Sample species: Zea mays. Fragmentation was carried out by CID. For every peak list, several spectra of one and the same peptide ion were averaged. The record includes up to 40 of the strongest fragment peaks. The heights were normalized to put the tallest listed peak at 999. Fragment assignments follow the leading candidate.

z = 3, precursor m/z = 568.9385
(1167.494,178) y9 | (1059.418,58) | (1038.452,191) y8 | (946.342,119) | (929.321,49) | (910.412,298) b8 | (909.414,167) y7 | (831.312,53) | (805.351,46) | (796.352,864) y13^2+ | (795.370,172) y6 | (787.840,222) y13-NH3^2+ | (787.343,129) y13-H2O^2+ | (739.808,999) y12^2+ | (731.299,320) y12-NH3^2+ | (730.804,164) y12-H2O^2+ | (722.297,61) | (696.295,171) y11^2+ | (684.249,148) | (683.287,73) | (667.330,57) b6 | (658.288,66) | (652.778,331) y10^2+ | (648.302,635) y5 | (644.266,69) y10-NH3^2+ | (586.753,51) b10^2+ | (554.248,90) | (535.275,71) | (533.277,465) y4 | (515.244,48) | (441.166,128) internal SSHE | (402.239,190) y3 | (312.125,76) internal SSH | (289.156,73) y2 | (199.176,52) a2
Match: ILSSHEENFDMLNR
Assignment confidence: almost certain
Matched intensity: 87%; Residues whose order the peaks leave open: N13-R14